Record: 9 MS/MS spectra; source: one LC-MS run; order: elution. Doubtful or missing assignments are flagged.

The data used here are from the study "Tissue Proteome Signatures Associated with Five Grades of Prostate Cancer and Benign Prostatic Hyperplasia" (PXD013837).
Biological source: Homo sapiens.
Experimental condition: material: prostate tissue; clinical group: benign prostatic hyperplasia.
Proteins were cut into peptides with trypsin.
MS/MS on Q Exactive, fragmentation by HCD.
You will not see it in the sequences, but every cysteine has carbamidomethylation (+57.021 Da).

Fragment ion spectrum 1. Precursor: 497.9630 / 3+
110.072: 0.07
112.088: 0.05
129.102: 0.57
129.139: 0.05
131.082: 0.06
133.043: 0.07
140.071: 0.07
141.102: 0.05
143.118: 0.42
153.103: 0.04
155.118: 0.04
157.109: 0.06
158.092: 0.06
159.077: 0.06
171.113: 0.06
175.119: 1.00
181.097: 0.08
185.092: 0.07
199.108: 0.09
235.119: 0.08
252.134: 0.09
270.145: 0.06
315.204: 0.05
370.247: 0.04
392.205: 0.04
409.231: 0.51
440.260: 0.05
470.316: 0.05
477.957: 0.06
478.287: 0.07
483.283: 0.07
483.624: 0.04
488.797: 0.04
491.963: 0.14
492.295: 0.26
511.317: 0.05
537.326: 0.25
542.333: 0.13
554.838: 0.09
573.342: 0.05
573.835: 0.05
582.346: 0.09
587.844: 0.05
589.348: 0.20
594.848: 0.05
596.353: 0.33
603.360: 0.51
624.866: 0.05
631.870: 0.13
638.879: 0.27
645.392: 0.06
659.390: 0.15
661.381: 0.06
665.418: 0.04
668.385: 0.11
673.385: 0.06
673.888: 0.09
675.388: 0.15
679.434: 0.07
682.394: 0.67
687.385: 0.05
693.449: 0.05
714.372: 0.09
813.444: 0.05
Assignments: y(5) at 582.346, y(12)^2+ at 638.879, y(13)^2+ at 682.394, b(5) at 483.283, b(13)^2+ at 673.385, y(1)-18 at 129.102, y(3)-18 at 370.247, y(11)-18^2+ at 573.342, y(13)-17^2+ at 673.888, b(2)-17 at 199.108, parent-18^3+ at 491.963, parent-17^3+ at 492.295, imm(H) at 110.072, imm(R-17) at 112.088
Hits:
1. KSLPGALSRHGIQK	65%
2. something unlisted	35%

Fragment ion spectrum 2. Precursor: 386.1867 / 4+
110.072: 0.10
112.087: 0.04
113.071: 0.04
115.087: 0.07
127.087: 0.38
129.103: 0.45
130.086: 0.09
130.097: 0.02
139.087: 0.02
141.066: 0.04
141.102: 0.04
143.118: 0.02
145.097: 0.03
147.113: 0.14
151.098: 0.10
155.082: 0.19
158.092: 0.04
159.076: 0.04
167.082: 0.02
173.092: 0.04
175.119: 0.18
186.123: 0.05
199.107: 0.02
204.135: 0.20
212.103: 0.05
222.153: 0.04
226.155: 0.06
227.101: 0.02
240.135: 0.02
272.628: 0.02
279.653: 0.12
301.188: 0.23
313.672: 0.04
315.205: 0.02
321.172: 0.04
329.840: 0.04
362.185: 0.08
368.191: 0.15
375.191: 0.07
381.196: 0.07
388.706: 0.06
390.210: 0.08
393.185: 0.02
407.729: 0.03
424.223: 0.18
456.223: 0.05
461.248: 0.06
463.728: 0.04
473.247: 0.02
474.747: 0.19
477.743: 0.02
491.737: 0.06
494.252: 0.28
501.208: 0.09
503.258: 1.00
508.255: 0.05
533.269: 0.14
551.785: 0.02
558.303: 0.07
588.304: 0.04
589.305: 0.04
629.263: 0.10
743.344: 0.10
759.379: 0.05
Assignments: y(1) at 147.113, y(2) at 204.135, y(3) at 301.188, y(3)^2+ at 151.098, b(5) at 501.208, b(7) at 629.263, b(10)^2+ at 456.223, b(11)^2+ at 491.737, y(1)-18 at 129.103, y(1)-17 at 130.086, y(2)-18 at 186.123, imm(R-17) at 112.087
Hits:
1. GDRGDAGPKGADGSPGK	90%
Chemical formula: C61H100N22O25; Calculated mass: 1540.7230 Da; Protein's organism: Homo sapiens; Stretches of unproven order: G1-D5, A6-G7, P8-G10, D12-S14

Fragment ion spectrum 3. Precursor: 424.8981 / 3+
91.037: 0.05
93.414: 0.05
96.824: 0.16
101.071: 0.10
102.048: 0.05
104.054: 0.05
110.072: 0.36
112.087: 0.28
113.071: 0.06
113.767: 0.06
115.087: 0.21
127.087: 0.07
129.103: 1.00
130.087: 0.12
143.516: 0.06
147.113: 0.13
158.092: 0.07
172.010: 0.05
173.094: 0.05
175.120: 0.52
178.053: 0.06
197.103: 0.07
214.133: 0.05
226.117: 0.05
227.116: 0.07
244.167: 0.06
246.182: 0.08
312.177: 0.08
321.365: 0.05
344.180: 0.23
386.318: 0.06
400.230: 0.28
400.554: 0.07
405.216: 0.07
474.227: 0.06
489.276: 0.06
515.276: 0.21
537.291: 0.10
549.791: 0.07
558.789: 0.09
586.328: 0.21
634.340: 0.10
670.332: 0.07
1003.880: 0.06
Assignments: y(1) at 175.120, y(4) at 489.276, y(5) at 586.328, y(7)^2+ at 400.230, y(9)^2+ at 515.276, b(4) at 474.227, b(6)^2+ at 344.180, b(10)^2+ at 549.791, y(1)-17 at 158.092, b(2)-17 at 227.116, b(6)-17 at 670.332, imm(R-17) at 112.087
Hits:
1. SRTEGRPTVNR	99%
Chemical formula: C50H89N21O18; Calculated mass: 1271.6694 Da; Protein's organism: Homo sapiens; Stretches of unproven order: S1-R2, T3-E4, G5-R6, T8-N10

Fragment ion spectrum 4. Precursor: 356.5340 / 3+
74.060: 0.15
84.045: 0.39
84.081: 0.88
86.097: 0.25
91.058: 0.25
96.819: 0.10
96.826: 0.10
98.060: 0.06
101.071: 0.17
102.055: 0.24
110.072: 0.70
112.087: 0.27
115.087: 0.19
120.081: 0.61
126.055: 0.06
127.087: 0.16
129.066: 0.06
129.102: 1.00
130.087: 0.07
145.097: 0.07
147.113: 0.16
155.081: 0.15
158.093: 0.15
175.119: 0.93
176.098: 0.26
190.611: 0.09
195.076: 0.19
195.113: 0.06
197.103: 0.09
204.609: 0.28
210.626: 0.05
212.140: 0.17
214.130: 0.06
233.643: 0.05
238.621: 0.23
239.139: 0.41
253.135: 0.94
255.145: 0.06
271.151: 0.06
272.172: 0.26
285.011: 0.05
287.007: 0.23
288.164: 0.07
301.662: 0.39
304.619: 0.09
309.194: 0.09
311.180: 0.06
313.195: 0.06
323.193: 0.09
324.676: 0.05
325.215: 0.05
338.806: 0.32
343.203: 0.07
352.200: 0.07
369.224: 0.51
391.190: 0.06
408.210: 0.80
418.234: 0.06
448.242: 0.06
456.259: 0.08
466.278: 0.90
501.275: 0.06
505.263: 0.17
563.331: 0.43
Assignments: y(1) at 175.119, y(2) at 272.172, y(3) at 369.224, y(4) at 466.278, y(4)^2+ at 233.643, y(5) at 563.331, b(2) at 214.130, b(3)^2+ at 176.098, b(4) at 408.210, b(4)^2+ at 204.609, b(5) at 505.263, b(5)^2+ at 253.135, b(6)^2+ at 301.662, y(1)-17 at 158.093, y(2)-17 at 255.145, y(3)-17 at 352.200, b(2)-17 at 197.103, a(3) at 323.193, internal GP-28 at 127.087, internal GP at 155.081, internal PP at 195.113, internal RHGP at 448.242, imm(H) at 110.072, imm(R-17) at 112.087
Hits:
1. GRHGPPPPPR	99%
Chemical formula: C47H74N18O11; Calculated mass: 1066.5784 Da; Protein's organism: Homo sapiens; Stretches of unproven order: G1-R2

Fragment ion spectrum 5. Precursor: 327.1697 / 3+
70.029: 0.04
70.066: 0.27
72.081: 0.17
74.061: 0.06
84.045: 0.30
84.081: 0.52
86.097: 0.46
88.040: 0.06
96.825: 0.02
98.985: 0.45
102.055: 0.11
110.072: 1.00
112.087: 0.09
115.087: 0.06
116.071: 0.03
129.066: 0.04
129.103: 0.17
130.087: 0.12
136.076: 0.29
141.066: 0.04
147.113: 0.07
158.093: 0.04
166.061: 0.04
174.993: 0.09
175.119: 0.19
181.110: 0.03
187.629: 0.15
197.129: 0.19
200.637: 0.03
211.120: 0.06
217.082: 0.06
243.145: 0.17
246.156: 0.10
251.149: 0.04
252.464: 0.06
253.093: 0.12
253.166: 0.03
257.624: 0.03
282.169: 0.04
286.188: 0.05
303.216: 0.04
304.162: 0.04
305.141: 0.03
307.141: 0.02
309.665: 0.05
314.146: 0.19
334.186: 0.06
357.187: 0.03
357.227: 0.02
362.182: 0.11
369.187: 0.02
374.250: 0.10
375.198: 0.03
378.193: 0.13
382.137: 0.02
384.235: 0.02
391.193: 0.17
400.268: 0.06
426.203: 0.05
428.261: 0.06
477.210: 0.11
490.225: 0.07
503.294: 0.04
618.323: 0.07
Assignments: y(1) at 147.113, y(1)^2+ at 74.061, y(2) at 303.216, y(3) at 374.250, y(3)^2+ at 187.629, y(4) at 503.294, y(5) at 618.323, y(5)^2+ at 309.665, y(6)^2+ at 378.193, y(6)^3+ at 252.464, b(3) at 362.182, b(4) at 477.210, y(1)-18 at 129.103, y(1)-17 at 130.087, y(2)-17 at 286.188, y(3)-17 at 357.227, y(4)-18^2+ at 243.145, y(6)-18^2+ at 369.187, a(1) at 84.045, a(2) at 197.129, a(3) at 334.186, internal LH at 251.149, internal HD at 253.093, internal EAR at 357.187, internal HDE at 382.137, imm(K-17) at 84.081, imm(L/I) at 86.097, imm(D) at 88.040, imm(E) at 102.055, imm(H) at 110.072, imm(R-17) at 112.087
Hits:
1. [Gln->pyro-Glu]-QLHDEARK	99%
Chemical formula: C41H66N14O14; Calculated mass: 978.4883 Da; Protein's organism: Homo sapiens; Stretches of unproven order: Q1-L2

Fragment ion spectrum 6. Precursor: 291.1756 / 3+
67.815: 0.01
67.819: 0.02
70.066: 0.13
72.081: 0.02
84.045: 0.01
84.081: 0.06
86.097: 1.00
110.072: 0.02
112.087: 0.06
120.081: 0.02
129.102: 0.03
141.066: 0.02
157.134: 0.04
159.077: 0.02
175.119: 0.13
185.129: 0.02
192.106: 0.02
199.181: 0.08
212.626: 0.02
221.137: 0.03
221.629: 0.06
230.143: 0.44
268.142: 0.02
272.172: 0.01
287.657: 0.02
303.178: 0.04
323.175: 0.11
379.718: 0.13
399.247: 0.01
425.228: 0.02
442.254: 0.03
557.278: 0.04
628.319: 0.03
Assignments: y(1) at 175.119, y(3)^2+ at 230.143, y(4)^2+ at 287.657, y(4)^3+ at 192.106, y(5)^2+ at 323.175, y(6)^2+ at 379.718, y(3)-17 at 442.254, y(3)-17^2+ at 221.629, y(4)-17 at 557.278, y(5)-17 at 628.319, a(2) at 199.181, internal LA-28 at 157.134, internal LA at 185.129, imm(Q-17) at 84.045, imm(L/I) at 86.097, imm(R-17) at 112.087
Hits:
1. LLADQRR	99%
Chemical formula: C36H66N14O11; Calculated mass: 870.5035 Da; Protein's organism: Homo sapiens; Stretches of unproven order: Q5-R6

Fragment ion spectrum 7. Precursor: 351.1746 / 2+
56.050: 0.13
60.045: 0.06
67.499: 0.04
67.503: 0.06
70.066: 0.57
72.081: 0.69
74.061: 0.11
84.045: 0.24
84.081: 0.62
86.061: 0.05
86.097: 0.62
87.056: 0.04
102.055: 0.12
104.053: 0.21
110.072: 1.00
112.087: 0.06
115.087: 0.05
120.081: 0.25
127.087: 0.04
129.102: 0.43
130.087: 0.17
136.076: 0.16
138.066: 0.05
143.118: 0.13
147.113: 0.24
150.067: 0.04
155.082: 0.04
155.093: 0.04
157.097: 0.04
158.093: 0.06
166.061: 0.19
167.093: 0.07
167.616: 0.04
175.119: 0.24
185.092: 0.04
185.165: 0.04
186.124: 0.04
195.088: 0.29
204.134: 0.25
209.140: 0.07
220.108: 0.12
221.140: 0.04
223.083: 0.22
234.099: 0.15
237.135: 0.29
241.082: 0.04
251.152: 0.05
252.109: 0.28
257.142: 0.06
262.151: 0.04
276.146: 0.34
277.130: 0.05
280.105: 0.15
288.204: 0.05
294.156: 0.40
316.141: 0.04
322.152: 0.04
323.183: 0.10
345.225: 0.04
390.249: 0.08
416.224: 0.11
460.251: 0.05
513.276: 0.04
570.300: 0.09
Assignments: y(1) at 175.119, y(2) at 262.151, y(4) at 416.224, y(5) at 513.276, y(5)^2+ at 257.142, y(6) at 570.300, y(1)-17 at 158.093, imm(S) at 60.045, imm(P) at 70.066, imm(M) at 104.053, imm(R-17) at 112.087
Hits:
1. MGPGPSR	90%
Chemical formula: C28H48N10O9S; Calculated mass: 700.3326 Da; Protein's organism: Homo sapiens; Stretches of unproven order: G4-P5

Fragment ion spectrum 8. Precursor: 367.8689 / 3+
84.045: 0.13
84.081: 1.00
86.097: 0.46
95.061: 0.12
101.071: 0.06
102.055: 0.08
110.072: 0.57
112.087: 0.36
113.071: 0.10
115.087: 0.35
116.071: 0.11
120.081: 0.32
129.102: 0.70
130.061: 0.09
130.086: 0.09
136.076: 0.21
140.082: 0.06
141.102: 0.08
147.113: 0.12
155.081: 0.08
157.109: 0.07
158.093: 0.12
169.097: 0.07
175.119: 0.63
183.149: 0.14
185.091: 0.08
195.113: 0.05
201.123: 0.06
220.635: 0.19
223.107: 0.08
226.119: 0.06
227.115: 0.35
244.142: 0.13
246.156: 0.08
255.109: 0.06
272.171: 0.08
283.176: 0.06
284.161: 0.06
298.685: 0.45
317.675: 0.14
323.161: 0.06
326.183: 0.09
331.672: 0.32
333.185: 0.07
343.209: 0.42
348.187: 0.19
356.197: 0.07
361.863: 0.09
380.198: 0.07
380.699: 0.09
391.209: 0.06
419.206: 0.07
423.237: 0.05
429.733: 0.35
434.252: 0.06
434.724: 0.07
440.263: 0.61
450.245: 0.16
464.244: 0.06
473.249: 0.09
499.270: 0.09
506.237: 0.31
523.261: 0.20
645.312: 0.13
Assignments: y(1) at 175.119, y(2) at 246.156, y(3) at 343.209, y(4) at 440.263, y(4)^2+ at 220.635, y(5)^2+ at 298.685, y(6)^2+ at 356.197, y(7)^2+ at 429.733, b(2) at 244.142, b(3) at 391.209, b(4) at 506.237, b(5)^2+ at 331.672, b(6)^2+ at 380.198, b(8)^2+ at 464.244, y(1)-18 at 157.109, y(1)-17 at 158.093, y(3)-17 at 326.183, y(4)-17 at 423.237, y(8)-17^2+ at 499.270, b(2)-17 at 227.115, b(5)-17 at 645.312, b(5)-17^2+ at 323.161, parent-18^3+ at 361.863, internal PA-28 at 141.102, internal PA at 169.097, internal PP at 195.113, internal RFD at 419.206, imm(R-17) at 112.087, imm(F) at 120.081
Hits:
1. SRFDRPPAR	99%
Chemical formula: C47H76N18O13; Calculated mass: 1100.5839 Da; Protein's organism: Homo sapiens; Stretches of unproven order: S1-R2

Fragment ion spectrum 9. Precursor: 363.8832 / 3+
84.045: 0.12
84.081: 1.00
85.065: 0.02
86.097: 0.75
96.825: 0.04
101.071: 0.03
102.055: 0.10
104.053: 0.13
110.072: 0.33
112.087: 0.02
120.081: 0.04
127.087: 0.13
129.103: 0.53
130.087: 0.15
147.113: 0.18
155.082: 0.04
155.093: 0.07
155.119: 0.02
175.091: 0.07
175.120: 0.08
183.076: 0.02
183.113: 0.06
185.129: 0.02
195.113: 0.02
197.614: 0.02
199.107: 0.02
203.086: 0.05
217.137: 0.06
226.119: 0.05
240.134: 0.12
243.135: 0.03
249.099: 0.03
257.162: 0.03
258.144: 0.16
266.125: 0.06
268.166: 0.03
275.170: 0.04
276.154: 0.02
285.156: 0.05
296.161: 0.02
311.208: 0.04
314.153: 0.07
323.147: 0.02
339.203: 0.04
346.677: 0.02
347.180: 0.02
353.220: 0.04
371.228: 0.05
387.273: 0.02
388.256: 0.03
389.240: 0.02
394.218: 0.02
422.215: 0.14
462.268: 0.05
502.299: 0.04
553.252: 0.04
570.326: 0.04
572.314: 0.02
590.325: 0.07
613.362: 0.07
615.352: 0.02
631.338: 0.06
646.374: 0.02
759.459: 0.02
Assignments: y(1) at 147.113, y(2) at 276.154, y(3) at 389.240, y(5) at 646.374, y(6) at 759.459, y(1)-18 at 129.103, y(1)-17 at 130.087, y(2)-18 at 258.144, y(3)-18 at 371.228, b(2)-17 at 183.113, b(3)-17 at 314.153, imm(E-18) at 84.045, imm(K-17) at 84.081, imm(L/I) at 86.097, imm(E) at 102.055, imm(M) at 104.053
Hits:
1. KAMIEKLEK	98%
Chemical formula: C48H88N12O14S; Calculated mass: 1088.6264 Da; Protein's organism: Homo sapiens; Stretches of unproven order: K1-M3, E5-K6